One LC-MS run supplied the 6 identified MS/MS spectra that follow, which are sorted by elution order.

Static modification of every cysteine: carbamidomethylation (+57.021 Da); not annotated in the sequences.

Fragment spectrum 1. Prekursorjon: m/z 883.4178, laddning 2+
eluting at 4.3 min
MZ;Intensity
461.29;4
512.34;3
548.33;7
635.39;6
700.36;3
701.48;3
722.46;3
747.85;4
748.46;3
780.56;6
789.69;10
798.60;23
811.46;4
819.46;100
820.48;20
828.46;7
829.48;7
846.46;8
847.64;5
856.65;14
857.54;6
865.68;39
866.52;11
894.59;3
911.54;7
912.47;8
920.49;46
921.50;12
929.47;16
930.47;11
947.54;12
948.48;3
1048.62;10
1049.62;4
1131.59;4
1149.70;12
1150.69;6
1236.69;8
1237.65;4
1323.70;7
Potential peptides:
- VATGNSSTQTPSSSTNAR, probability 99%
Mods: none; Error: -1.6 ppm; Residues whose order the peaks leave open: V1-A2, G4-N5, T15-R18
Ions assigned:
y4 461.29
b6-H2O 512.34
y5 548.33
y6 635.39
b8-H2O 700.36
b8-NH3 701.48
y7 722.46
y15²⁺ 747.85
y16-H2O²⁺ 789.69
y16²⁺ 798.60
y8 819.46
y8 13C 820.48
b9-H2O 828.46
b9 846.46
b9 13C 847.64
y9 920.49
y9 13C 921.50
b10-H2O 929.47
b10 947.54
b10 13C 948.48
y10 1048.62
y10 13C 1049.62
y11 1149.70
y11 13C 1150.69
y12 1236.69
y12 13C 1237.65
y13 1323.70

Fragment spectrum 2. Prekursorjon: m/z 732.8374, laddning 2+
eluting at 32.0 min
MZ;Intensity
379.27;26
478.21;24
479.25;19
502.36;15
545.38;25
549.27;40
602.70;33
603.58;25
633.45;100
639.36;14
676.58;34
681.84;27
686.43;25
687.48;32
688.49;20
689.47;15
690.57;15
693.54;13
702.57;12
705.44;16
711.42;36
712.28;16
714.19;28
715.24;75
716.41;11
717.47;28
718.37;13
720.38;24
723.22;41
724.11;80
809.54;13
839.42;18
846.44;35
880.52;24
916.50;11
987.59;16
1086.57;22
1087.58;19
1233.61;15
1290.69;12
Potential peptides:
- LFDNECHAVFGR, probability 99%
Mods: only the fixed ones; Error: -0.9 ppm; Residues whose order the peaks leave open: N4-E5
Ions assigned:
y3 379.27
y4 478.21
y9²⁺ 545.38
y5 549.27
y10²⁺ 602.70
y11²⁺ 676.58
y6 686.43
p-H2O²⁺ 724.11
y7 846.44
b7 916.50
b9 1086.57
b10 1233.61
b11 1290.69

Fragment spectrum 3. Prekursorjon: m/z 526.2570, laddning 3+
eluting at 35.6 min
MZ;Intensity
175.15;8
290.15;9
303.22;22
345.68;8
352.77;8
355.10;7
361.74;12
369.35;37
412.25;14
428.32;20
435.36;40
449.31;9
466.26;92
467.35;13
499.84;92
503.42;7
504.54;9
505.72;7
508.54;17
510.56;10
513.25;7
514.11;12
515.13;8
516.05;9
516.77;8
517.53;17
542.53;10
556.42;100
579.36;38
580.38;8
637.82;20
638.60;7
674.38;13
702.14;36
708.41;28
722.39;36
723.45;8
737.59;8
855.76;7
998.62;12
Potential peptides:
- RPMSSYFELYQR, probability 99%
Mods: none; Error: -0.8 ppm; Residues whose order the peaks leave open: R1-Y6
Ions assigned:
y1 175.15
y4²⁺ 290.15
y2 303.22
b6-H2O²⁺ 352.77
b6²⁺ 361.74
y6²⁺ 428.32
b7²⁺ 435.36
y3-NH3 449.31
y3 466.26
y3 13C 467.35
b8²⁺ 499.84
b9²⁺ 556.42
y4 579.36
y4 13C 580.38
b10²⁺ 637.82
b11²⁺ 702.14
y5 708.41
b6 722.39
b6 13C 723.45
b8 998.62

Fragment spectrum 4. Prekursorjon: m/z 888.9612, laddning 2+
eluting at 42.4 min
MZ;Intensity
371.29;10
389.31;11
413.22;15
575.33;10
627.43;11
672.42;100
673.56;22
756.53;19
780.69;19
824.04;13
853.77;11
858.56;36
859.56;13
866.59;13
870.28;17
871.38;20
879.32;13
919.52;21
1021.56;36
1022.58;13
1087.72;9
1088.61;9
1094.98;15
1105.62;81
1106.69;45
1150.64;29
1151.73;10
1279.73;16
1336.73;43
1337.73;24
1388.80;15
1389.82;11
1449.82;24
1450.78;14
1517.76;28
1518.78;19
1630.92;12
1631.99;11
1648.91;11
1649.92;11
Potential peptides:
- KAQLGEEYWPSVELK, probability 99%
Mods: none; Error: -0.9 ppm; Residues whose order the peaks leave open: A2-Q3, S11-V12
Ions assigned:
y3-H2O 371.29
y3 389.31
y5 575.33
b6 627.43
y6 672.42
y6 13C 673.56
b7 756.53
y13-H2O²⁺ 780.69
y7 858.56
y7 13C 859.56
b8 919.52
y8 1021.56
y8 13C 1022.58
b9-NH3 1088.61
b9 1105.62
b9 13C 1106.69
y9 1150.64
y9 13C 1151.73
y10 1279.73
y11 1336.73
y11 13C 1337.73
b12 1388.80
b12 13C 1389.82
y12 1449.82
y12 13C 1450.78
b13 1517.76
b13 13C 1518.78
b14 1630.92
b14 13C 1631.99
y14 1648.91
y14 13C 1649.92

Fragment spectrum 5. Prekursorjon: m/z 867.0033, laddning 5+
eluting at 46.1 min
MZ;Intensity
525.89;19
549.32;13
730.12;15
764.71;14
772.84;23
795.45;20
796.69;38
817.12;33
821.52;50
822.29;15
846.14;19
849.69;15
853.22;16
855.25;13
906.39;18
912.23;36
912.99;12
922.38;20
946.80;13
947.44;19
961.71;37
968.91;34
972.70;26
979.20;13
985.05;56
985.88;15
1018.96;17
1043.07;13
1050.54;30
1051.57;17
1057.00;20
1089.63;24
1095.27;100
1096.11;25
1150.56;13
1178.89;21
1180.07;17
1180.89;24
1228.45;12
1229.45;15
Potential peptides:
- MGTPTHTPNELANRHEGETLEANTMFATNDPSAFVSDTVK, probability 90%
Mods: none; Error: -2.4 ppm; Residues whose order the peaks leave open: M1-G17, E18-E21, N23-M25, F26-D30, P31-A33, F34-V35, S36-K40
Ions assigned:
y10²⁺ 525.89
y5 549.32
b21³⁺ 772.84
y7 795.45
b22³⁺ 796.69
b25³⁺ 912.23
b17²⁺ 922.38
y10 1050.54
y10 13C 1051.57

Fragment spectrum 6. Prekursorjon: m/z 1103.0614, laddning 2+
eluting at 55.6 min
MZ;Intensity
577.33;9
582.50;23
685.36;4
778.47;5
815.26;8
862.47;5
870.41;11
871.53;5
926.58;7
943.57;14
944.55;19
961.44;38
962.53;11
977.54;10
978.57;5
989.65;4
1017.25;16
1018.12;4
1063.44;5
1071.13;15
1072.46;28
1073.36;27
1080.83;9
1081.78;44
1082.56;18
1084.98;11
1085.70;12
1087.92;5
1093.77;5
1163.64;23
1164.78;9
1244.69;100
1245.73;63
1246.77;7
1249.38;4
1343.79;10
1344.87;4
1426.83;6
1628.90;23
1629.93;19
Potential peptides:
- YLNADPSTVPGIAQTWATTAK, probability 90%
Mods: none; Error: -1.4 ppm; Residues whose order the peaks leave open: Y1-D5, P6-T8, P10-I12, A13-Q14, T15-K21
Ions assigned:
b5 577.33
y7 778.47
y16²⁺ 815.26
b8 862.47
b9-H2O 943.57
b9-NH3 944.55
b9 961.44
b9 13C 962.53
y9 977.54
y9 13C 978.57
y12 1244.69
y12 13C 1245.73
y13 1343.79
y13 13C 1344.87
y14-H2O 1426.83
y16 1628.90
y16 13C 1629.93

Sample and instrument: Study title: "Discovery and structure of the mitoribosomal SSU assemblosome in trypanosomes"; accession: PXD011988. organism=Trypanosoma brucei brucei TREU927. Recorded for this sample: strain: TREU927; material: affinity-purified mitoribosomal small subunit assembly intermediate. Peptides were generated by digestion with trypsin. Mass spectrometer used: LTQ Orbitrap Elite. Expect fragment mass errors of up to 0.5 m/z.